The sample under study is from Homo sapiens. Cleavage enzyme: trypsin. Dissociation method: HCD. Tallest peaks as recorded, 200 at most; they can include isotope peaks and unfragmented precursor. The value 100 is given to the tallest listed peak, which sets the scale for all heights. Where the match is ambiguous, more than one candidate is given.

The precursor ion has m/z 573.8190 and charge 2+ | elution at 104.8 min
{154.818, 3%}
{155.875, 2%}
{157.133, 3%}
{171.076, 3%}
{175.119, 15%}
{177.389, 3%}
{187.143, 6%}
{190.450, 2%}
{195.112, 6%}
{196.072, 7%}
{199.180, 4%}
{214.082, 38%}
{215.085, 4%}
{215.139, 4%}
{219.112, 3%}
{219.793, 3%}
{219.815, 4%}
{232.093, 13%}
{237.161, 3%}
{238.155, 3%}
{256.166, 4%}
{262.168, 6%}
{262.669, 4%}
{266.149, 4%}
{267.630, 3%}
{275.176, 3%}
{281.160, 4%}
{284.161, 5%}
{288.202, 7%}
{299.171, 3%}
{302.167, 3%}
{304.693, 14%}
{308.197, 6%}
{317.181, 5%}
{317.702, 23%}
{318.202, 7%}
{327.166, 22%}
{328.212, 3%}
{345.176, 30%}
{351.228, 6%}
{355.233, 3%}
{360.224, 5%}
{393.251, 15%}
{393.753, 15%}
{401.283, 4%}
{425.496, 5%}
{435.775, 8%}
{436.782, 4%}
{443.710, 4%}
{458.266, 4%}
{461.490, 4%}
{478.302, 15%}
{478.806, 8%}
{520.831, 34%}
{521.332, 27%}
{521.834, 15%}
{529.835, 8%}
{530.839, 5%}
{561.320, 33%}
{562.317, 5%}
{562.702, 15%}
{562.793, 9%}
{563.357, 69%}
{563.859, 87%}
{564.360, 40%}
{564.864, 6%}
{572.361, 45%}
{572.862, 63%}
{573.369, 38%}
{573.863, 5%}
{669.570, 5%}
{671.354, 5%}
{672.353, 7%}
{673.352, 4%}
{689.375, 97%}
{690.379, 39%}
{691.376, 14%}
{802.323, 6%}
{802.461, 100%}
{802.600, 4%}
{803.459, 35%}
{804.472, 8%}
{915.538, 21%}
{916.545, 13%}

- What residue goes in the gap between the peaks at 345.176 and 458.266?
  The match is leucine or isoleucine (L/I): gap 113.090, residue mass 113.084.

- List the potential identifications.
  1. [Carbamyl]-STLIQC[Carbamidomethyl]LIR: firm

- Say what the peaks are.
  {"175.119": "y1 +R", "288.202": "y2 +I", "401.283": "y3 +L", "561.320": "y4 +C[Carbamidomethyl]", "281.160": "y4^2+", "689.375": "y5 +Q", "802.461": "y6 +I", "915.538": "y7 +L", "232.093": "b2 +[Carbamyl]-ST", "345.176": "b3 +L", "458.266": "b4 +I", "672.353": "y5-NH3", "214.082": "b2-H2O", "327.166": "b3-H2O", "317.181": "a3", "187.143": "internal TL-CO", "215.139": "internal TL", "355.233": "internal LIQ", "215.085": "b2-H2O 13C", "673.352": "y5-NH3 13C", "690.379": "y5 13C", "691.376": "y5 13C2", "803.459": "y6 13C", "916.545": "y7 13C"}

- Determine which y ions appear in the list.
  y1, y2, y3, y4, y5, y6 and y7.

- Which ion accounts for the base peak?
  The peak at m/z 802.461 comes from y6, that is, the last 6 residues (IQCLIR), charge 1+.

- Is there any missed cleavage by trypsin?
  Zero missed sites.